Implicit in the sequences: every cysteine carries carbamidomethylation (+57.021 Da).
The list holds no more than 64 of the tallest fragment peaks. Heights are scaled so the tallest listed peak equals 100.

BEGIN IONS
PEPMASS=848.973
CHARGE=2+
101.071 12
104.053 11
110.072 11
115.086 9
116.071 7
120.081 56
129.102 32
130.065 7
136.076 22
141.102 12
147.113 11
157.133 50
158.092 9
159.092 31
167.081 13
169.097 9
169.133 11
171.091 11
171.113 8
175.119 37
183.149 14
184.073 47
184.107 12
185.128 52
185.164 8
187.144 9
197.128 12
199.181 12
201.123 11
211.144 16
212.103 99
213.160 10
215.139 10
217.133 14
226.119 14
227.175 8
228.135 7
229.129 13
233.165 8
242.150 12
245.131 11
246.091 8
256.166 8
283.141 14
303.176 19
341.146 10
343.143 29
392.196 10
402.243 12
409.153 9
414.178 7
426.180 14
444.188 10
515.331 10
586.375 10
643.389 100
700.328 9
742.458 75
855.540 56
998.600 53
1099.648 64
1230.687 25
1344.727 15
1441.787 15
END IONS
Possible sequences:
- AIAPNMTE(me)LVGALVGAR, 90%
Modified residues: methylation on E8 | Elemental formula: C74H129N21O22S | Theoretical neutral mass: 1695.9342 Da | Cleavages seen: 13 of 16 | Source protein: Nucleolar protein 58 (nop-58, Q8X066) | Residues: 284-300 | Organism: Neurospora crassa
Annotation: 175.12 y1 | 303.18 y3 | 402.24 y4 | 515.33 y5 | 643.39 y7 | 742.46 y8 | 855.54 y9 | 998.60 y10 | 1099.65 y11 | 1230.69 y12 | 1344.73 y13 | 1441.79 y14 | 185.13 b2 | 256.17 b3 | 158.09 y1-17 | 229.13 y2-17 | 157.13 a2 | 141.10 int AP-28 | 169.10 int AP | 184.11 int PN-28 | 185.16 int LV-28 | 212.10 int PN | 213.16 int LV | 228.14 int VGA | 242.15 int GAL | 246.09 int NM | 283.14 int APN | 343.14 int PNM | 414.18 int APNM | 444.19 int PNMT | 104.05 imm. M

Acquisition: The biological material was derived from Neurospora crassa. Sample details: strain: FGSC 2489; genotype: wild type; medium: Vogel's salts, pre-grown on 2% sucrose; treatment: glucomannodextrins; dose: 2 mM; time: 2 minute. Proteins were cut into peptides with trypsin. Recorded on Q Exactive.